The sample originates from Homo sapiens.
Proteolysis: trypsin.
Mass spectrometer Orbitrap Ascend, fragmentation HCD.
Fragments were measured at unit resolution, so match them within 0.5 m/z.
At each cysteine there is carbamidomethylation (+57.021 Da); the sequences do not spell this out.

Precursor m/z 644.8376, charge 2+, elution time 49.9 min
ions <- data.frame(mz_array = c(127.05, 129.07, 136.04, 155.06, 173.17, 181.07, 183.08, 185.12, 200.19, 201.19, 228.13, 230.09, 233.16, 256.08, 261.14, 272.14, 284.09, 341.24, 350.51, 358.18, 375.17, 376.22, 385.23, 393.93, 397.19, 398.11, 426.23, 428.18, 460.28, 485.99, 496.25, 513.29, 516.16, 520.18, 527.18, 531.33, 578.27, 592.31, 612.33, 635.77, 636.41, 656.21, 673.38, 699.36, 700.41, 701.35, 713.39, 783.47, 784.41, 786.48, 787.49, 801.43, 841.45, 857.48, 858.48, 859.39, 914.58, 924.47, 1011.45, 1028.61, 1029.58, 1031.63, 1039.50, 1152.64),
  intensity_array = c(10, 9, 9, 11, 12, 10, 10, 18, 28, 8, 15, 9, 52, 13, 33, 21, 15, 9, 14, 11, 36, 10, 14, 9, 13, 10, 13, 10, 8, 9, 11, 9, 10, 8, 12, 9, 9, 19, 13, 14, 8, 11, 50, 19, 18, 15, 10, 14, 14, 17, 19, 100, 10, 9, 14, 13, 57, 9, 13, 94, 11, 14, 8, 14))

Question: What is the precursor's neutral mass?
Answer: The neutral mass is 1287.661 Da, from (m/z − 1.00728) × 2.

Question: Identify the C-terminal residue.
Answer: R, arginine.

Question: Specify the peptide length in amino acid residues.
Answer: 10 residues in total.

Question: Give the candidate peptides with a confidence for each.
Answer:
#1 FLNIQCQLSR(+10.01) (almost certain)

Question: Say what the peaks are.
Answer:
y6+: 801.43
y8+: 1028.61
y7+: 914.58
a2+: 233.16
y5+: 673.38
b3+: 375.17
b2+: 261.14
y2+: 272.14
y1+: 185.12
y3+: 385.23
precursor-H2O++: 635.77
y8-NH3+: 1011.45
y8+ iso1: 1029.58
y4-NH3+: 496.25
b3-NH3+: 358.18
b3+ iso1: 376.22
y4+: 513.29
a4+: 460.28

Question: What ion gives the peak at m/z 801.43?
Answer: The ion y6+ gives the peak at m/z 801.43; it corresponds to the last 6 residues (QCQLSR), charge 1+.

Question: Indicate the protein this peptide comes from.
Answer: 3'-5' exoribonuclease 1 (ERI1, Q8IV48), residues 238 to 247.